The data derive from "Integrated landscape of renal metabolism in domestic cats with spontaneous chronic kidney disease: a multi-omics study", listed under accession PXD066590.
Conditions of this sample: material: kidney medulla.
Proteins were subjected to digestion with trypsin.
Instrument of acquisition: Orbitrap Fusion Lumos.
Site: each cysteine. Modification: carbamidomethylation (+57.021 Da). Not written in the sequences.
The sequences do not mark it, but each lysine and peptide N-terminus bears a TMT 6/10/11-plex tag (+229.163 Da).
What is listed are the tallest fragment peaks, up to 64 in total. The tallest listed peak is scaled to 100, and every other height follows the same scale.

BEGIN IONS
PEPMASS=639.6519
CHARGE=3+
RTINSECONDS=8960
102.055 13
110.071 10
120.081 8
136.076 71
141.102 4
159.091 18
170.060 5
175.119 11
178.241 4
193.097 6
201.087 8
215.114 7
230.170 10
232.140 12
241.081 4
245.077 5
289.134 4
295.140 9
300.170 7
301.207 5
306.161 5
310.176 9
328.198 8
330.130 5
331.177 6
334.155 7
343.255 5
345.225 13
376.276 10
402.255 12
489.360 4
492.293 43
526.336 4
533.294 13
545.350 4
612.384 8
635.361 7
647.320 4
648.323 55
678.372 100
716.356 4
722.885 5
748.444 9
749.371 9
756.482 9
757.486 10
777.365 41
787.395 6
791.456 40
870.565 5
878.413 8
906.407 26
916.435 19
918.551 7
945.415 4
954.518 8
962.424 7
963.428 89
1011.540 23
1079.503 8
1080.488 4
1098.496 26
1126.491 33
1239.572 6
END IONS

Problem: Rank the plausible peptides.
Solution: ATMDEEGYIWFLGR [confident]

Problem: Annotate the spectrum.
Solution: y5 at 678.372, b7 at 963.428, imm. Y at 136.076, b4 at 648.323, y4 at 492.293, b5 at 777.365, y6 at 791.456, b8 at 1126.491, a8 at 1098.496, b6 at 906.407, y8 at 1011.540, imm. W at 159.091, b3 at 533.294, y3 at 345.225, imm. E at 102.055, b2 at 402.255, y2 at 232.140, y1 at 175.119, whole tag at 230.170, a5 at 749.371, imm. F at 120.081, y3-NH3 at 328.198, y7 at 954.518, a6 at 878.413, y2-NH3 at 215.114, int IW at 300.170, int WF at 334.155, y5-NH3²⁺ at 331.177, b9 at 1239.572, b1 at 301.207, int WF-CO at 306.161, int DE at 245.077, b7-H2O at 945.415

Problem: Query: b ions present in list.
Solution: b1, b2, b3, b4, b5, b6, b7, b8 and b9.

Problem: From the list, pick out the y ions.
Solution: y1, y2, y3, y4, y5, y6, y7 and y8.

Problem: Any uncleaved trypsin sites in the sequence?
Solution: It has none.